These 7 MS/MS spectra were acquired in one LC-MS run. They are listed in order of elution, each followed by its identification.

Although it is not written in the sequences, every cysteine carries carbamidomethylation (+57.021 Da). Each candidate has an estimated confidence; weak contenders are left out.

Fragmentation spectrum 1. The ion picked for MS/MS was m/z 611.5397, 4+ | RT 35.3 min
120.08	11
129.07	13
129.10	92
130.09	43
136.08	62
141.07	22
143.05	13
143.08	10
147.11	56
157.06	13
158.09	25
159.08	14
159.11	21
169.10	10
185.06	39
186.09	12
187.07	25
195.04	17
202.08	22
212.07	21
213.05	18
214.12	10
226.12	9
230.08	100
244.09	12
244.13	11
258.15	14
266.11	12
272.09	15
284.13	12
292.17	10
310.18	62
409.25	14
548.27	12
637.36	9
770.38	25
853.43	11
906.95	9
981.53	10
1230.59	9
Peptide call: DNVNADSSVGEEDKKTDEVVYK as its M+2 isotope
Probability: 90%
Molecular formula: C101H161N27O43
Matched intensity: 72%
Organism: Treponema denticola
Peak labels:
mz,ion
129.10,y1-18
130.09,y1-17
136.08,immonium Y
147.11,y1
158.09,int. NA-28
159.08,int. AD-28
186.09,int. NA
187.07,int. AD
202.08,a2
212.07,b2-18
213.05,b2-17
214.12,int. NV
230.08,b2
244.13,int. DK
292.17,y2-18
310.18,y2
409.25,y3
637.36,y5
770.38,y13^2+
853.43,y7
906.95,y16^2+
981.53,y8

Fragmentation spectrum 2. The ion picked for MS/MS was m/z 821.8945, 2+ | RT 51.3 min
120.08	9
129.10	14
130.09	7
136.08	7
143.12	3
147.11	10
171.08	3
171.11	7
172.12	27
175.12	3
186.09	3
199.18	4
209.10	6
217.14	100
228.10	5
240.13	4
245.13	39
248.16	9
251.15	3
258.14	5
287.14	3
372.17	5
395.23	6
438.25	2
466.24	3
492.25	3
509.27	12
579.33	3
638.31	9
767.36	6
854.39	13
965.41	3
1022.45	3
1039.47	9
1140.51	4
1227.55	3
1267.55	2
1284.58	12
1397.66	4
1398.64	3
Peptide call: MIIGSTGQSEENFTK as its M+1 isotope
Probability: 99%
Molecular formula: C69H112N18O26S
Matched intensity: 79%
Organism: Treponema denticola
Peak labels:
mz,ion
120.08,immonium F
129.10,y1-18
130.09,y1-17
143.12,int. IG-28
147.11,y1
171.11,int. IG
186.09,int. GQ
217.14,a2
240.13,int. IGS-18
245.13,b2
248.16,y2
258.14,int. IGS
395.23,y3
492.25,y4-17
509.27,y4
638.31,y5
767.36,y6
854.39,y7
965.41,y8-17
1022.45,y9-17
1039.47,y9
1140.51,y10
1227.55,y11
1267.55,y12-17
1284.58,y12
1397.66,y13

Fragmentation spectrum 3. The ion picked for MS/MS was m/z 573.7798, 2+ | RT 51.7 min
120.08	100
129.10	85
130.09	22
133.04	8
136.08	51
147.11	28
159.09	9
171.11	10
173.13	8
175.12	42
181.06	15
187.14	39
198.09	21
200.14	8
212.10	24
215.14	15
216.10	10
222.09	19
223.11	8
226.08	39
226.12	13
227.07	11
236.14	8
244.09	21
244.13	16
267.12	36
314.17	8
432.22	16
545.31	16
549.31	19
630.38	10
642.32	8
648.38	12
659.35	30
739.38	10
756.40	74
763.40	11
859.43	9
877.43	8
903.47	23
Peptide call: QDFPNINE[Methyl]R
Probability: 90%
Molecular formula: C49H75N15O17
Error: -1.3 ppm
Matched intensity: 46%
Organism: Treponema denticola
Peak labels:
mz,ion
120.08,immonium F
175.12,y1
212.10,int. PN
216.10,a2
226.08,b2-18
227.07,b2-17
244.09,b2
432.22,y3
545.31,y4
642.32,y5-17
659.35,y5
739.38,y6-17
756.40,y6
903.47,y7

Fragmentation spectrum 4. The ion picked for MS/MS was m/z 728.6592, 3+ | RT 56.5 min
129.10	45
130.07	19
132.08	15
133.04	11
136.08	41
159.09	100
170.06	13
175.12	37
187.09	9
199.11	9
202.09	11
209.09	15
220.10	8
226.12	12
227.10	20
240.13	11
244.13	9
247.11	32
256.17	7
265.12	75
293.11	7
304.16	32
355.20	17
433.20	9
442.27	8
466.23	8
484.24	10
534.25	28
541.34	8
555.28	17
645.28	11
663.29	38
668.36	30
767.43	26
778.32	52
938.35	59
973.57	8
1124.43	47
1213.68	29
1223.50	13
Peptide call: EYPEKEALVWCDETEER as its M+1 isotope
Probability: 99%
Molecular formula: C94H139N23O35S
Matched intensity: 72%
Organism: Treponema denticola
Peak labels:
mz,ion
133.04,immonium C(cam)
136.08,immonium Y
159.09,immonium W
175.12,y1
199.11,int. PE-28
209.09,int. PE-18
227.10,int. PE
265.12,a2
293.11,b2
304.16,y2
355.20,int. PEK
433.20,y3
442.27,int. KEAL
484.24,int. PEKE
534.25,y4
555.28,int. PEKEA
645.28,y5-18
663.29,y5
668.36,int. PEKEAL
778.32,y6
938.35,y7
1124.43,y8
1223.50,y9

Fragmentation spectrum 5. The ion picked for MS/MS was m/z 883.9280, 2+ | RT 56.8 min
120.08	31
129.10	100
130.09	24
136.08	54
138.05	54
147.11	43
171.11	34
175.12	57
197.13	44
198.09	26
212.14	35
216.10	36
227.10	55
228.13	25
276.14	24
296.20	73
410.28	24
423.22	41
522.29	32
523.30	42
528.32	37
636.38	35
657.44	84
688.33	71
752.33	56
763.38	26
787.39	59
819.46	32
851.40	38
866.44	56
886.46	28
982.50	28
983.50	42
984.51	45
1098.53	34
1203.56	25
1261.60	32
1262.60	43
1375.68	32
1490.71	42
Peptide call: IGINTGEMVVGNM[Oxidation]GTEK as its M+1 isotope
Probability: 85%
Molecular formula: C72H124N20O27S2
Matched intensity: 29%
Organism: Treponema denticola
Peak labels:
mz,ion
129.10,y1-18
130.09,y1-17
147.11,y1
171.11,b2
688.33,y7-64
752.33,y7
787.39,y8-64
851.40,y8
886.46,y9-64
1490.71,b15

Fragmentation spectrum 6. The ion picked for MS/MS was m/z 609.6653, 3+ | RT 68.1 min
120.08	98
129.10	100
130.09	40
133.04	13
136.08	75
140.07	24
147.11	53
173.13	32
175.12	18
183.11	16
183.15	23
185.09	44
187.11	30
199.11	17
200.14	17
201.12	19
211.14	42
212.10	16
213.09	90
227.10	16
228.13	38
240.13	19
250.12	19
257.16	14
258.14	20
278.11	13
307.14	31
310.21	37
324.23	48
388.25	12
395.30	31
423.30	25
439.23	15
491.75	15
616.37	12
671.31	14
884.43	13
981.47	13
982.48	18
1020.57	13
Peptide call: QTINYSVFEKEVLQK as its M+1 isotope
Probability: 90%
Molecular formula: C83H132N20O26
Matched intensity: 46%
Organism: Treponema denticola
Peak labels:
mz,ion
120.08,immonium F
129.10,y1-18
130.09,y1-17
136.08,immonium Y
147.11,y1
212.10,b2-18
213.09,b2-17
257.16,y2-18
258.14,y2-17
388.25,y3
439.23,b4-18
616.37,y5
1020.57,y8

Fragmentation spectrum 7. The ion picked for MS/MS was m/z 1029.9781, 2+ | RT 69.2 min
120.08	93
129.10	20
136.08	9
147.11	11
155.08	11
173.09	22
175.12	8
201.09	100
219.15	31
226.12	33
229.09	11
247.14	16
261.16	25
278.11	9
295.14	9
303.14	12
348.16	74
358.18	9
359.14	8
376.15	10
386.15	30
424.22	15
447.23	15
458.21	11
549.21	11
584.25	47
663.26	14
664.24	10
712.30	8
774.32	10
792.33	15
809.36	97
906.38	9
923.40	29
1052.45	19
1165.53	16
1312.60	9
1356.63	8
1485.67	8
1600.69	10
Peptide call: AEFVANNFLENPQCYNK as its M+1 isotope
Probability: 98%
Molecular formula: C91H132N24O29S
Matched intensity: 86%
Organism: Treponema denticola
Peak labels:
mz,ion
120.08,immonium F
129.10,y1-18
136.08,immonium Y
147.11,y1
173.09,a2
201.09,b2
219.15,int. FV-28
226.12,int. PQ
229.09,int. NN
247.14,int. FV
261.16,y2
278.11,int. YN
348.16,b3
386.15,int. PQC
424.22,y3
447.23,b4
549.21,int. PQCY
584.25,y4
663.26,int. PQCYN
712.30,y5
792.33,y6-17
809.36,y6
906.38,y7-17
923.40,y7
1052.45,y8
1165.53,y9
1312.60,y10

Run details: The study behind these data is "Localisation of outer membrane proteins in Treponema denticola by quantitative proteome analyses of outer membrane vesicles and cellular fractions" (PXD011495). Source species: Treponema denticola ATCC 35405. Conditions of this sample: strain: ATCC 35405. Enzyme used for proteolysis: trypsin. The data come from Q Exactive.